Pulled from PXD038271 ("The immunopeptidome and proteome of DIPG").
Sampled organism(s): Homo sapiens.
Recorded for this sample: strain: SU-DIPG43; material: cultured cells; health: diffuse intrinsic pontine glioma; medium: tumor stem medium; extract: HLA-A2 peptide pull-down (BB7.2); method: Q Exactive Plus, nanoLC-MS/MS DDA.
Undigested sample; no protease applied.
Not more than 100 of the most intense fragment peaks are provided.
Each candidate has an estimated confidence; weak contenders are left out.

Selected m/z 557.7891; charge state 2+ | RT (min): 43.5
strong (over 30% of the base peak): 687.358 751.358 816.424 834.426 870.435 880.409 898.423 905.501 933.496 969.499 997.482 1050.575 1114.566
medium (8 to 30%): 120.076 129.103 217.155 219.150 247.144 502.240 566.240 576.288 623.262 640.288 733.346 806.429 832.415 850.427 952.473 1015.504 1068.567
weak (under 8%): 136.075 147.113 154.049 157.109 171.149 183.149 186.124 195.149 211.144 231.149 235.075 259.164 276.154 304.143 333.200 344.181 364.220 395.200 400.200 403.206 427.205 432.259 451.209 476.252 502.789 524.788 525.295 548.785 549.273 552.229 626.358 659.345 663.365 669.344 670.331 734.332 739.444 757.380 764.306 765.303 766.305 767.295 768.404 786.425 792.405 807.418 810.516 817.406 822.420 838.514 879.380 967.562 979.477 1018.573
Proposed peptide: RM(ox)FDGKFVV (confidence 99%)
Chemical formula: C51H79N13O13S; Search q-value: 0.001; Precursor neutral mass: 1113.564 Da
Explained peaks:
y2 217.155
b2 304.143
y3 364.220
internal-GKFV 432.259
b3 451.209
b4-CH4SO 502.240
prec-H2O²⁺ 548.785
prec-NH3²⁺ 549.273
b4 566.240
b5 623.262
b6-CH4SO 687.358
b6-H2O 733.346
b6-NH3 734.332
b6 751.358
b7-CH4SO 834.426
b7-H2O 880.409
b7 898.423
b8-CH4SO 933.496
a8 969.499
b8-H2O 979.477
b8 997.482
prec 1114.566